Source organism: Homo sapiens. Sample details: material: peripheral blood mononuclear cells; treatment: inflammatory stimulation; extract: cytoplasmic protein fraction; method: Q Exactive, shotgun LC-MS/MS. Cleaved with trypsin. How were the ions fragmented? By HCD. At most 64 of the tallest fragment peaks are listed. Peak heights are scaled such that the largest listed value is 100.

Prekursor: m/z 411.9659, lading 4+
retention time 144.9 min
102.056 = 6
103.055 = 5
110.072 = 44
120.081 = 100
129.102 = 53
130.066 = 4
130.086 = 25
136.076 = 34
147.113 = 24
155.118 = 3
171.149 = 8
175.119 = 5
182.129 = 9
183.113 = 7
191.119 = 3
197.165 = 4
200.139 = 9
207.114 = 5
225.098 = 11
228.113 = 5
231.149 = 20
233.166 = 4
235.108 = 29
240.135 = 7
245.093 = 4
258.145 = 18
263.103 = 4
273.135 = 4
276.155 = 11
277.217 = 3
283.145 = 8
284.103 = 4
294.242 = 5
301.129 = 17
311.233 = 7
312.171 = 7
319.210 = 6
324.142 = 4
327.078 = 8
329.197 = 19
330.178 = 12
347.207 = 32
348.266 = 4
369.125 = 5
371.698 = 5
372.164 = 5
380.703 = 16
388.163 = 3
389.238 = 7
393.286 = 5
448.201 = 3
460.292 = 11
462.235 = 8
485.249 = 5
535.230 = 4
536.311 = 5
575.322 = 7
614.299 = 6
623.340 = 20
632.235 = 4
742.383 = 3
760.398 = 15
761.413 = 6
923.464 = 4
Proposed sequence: KAFLDFYHSFLEK (confidence 99%)
Modified residues: none
Formula: C81H113N17O20
Calculated monoisotopic mass: 1643.8348 Da
Error: -0.2 ppm
Matched intensity: 81%
Protein: Rho guanine nucleotide exchange factor 1 (ARHGEF1, Q92888)
Taxon: Homo sapiens
Stretches of unproven order: K1-A2
Matched peaks: [(147.113, "y1+"), (276.155, "y2+"), (389.238, "y3+"), (536.311, "y4+"), (623.340, "y5+"), (312.171, "y5++"), (760.398, "y6+"), (380.703, "y6++"), (923.464, "y7+"), (462.235, "y7++"), (200.139, "b2+"), (347.207, "b3+"), (460.292, "b4+"), (575.322, "b5+"), (129.102, "y1-H2O+"), (130.086, "y1-NH3+"), (258.145, "y2-H2O+"), (130.066, "y2-NH3++"), (742.383, "y6-H2O+"), (371.698, "y6-H2O++"), (182.129, "b2-H2O+"), (183.113, "b2-NH3+"), (329.197, "b3-H2O+"), (330.178, "b3-NH3+"), (319.210, "a3+"), (207.114, "int(SF-CO)"), (225.098, "int(HS)"), (235.108, "int(SF)"), (263.103, "int(DF)"), (273.135, "int(YH-CO)"), (301.129, "int(YH)"), (372.164, "int(HSF)"), (388.163, "int(YHS)"), (448.201, "int(FYH)"), (485.249, "int(HSFL)"), (535.230, "int(FYHS)"), (102.056, "immonium E"), (110.072, "immonium H"), (120.081, "immonium F"), (136.076, "immonium Y")]